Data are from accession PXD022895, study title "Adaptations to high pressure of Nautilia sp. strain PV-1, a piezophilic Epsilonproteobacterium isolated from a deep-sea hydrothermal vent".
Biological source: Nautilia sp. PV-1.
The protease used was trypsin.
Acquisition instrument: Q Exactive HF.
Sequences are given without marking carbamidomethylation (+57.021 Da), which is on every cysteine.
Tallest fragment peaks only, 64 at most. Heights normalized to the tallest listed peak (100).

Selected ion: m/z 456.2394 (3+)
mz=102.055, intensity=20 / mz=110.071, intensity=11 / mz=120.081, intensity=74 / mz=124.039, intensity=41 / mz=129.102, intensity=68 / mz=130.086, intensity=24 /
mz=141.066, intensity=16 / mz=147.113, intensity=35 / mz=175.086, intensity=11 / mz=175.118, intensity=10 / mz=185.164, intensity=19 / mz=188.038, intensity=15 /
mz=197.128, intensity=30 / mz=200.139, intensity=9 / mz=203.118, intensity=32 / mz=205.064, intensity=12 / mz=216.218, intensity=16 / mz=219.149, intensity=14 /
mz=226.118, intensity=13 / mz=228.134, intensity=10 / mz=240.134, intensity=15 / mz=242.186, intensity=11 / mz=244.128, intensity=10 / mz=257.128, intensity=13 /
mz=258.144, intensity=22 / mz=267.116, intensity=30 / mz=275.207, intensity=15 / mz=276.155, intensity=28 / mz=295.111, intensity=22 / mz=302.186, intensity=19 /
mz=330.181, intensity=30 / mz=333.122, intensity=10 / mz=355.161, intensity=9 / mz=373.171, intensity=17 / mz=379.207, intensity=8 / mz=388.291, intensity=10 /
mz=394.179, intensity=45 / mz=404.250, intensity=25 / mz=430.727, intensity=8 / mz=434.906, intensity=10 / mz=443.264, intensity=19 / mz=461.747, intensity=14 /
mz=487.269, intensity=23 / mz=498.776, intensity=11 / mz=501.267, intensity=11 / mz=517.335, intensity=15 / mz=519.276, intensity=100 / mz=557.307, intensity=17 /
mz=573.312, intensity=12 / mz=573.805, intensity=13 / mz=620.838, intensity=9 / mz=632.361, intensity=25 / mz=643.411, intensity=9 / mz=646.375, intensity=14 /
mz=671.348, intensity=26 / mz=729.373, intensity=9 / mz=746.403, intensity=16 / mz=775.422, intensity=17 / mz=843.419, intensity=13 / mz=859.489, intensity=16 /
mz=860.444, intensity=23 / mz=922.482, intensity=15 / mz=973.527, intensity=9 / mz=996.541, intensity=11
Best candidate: M[Oxidation]FVLNNIDKEK
Match probability: 99%
Precursor error: +0.1 ppm | Share of listed intensity explained: 61% | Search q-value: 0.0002 | Protein match: Acid-resistance membrane protein (NAMH_0222, B9L7N9) | Residues: 1-11 | Measured neutral mass: 1365.696 Da
Fragment annotation:
mz=102.055, intensity=20, label=E immonium / mz=110.071, intensity=11, label=unknown / mz=120.081, intensity=74, label=F immonium / mz=124.039, intensity=41, label=unknown / mz=129.102, intensity=68, label=y1-H2O / mz=130.086, intensity=24, label=y1-NH3 /
mz=141.066, intensity=16, label=unknown / mz=147.113, intensity=35, label=y1 / mz=175.086, intensity=11, label=unknown / mz=175.118, intensity=10, label=unknown / mz=185.164, intensity=19, label=unknown / mz=188.038, intensity=15, label=unknown /
mz=197.128, intensity=30, label=unknown / mz=200.139, intensity=9, label=internal LN-CO / mz=203.118, intensity=32, label=unknown / mz=205.064, intensity=12, label=unknown / mz=216.218, intensity=16, label=unknown / mz=219.149, intensity=14, label=unknown /
mz=226.118, intensity=13, label=unknown / mz=228.134, intensity=10, label=internal LN / mz=240.134, intensity=15, label=unknown / mz=242.186, intensity=11, label=unknown / mz=244.128, intensity=10, label=internal DK / mz=257.128, intensity=13, label=unknown /
mz=258.144, intensity=22, label=y2-H2O / mz=267.116, intensity=30, label=a2 / mz=275.207, intensity=15, label=unknown / mz=276.155, intensity=28, label=y2 / mz=295.111, intensity=22, label=b2 / mz=302.186, intensity=19, label=unknown /
mz=330.181, intensity=30, label=b3-CH4SO / mz=333.122, intensity=10, label=unknown / mz=355.161, intensity=9, label=internal DKE-H2O / mz=373.171, intensity=17, label=internal DKE / mz=379.207, intensity=8, label=unknown / mz=388.291, intensity=10, label=unknown /
mz=394.179, intensity=45, label=b3 / mz=404.250, intensity=25, label=y3 / mz=430.727, intensity=8, label=y7²⁺ / mz=434.906, intensity=10, label=prec-CH4SO³⁺ / mz=443.264, intensity=19, label=b4-CH4SO / mz=461.747, intensity=14, label=unknown /
mz=487.269, intensity=23, label=y8²⁺ / mz=498.776, intensity=11, label=unknown / mz=501.267, intensity=11, label=y4-H2O / mz=517.335, intensity=15, label=unknown / mz=519.276, intensity=100, label=y4 / mz=557.307, intensity=17, label=b5-CH4SO /
mz=573.312, intensity=12, label=unknown / mz=573.805, intensity=13, label=unknown / mz=620.838, intensity=9, label=unknown / mz=632.361, intensity=25, label=y5 / mz=643.411, intensity=9, label=unknown / mz=646.375, intensity=14, label=unknown /
mz=671.348, intensity=26, label=b6-CH4SO / mz=729.373, intensity=9, label=y6-NH3 / mz=746.403, intensity=16, label=y6 / mz=775.422, intensity=17, label=unknown / mz=843.419, intensity=13, label=y7-NH3 / mz=859.489, intensity=16, label=unknown /
mz=860.444, intensity=23, label=y7 / mz=922.482, intensity=15, label=unknown / mz=973.527, intensity=9, label=y8 / mz=996.541, intensity=11, label=unknown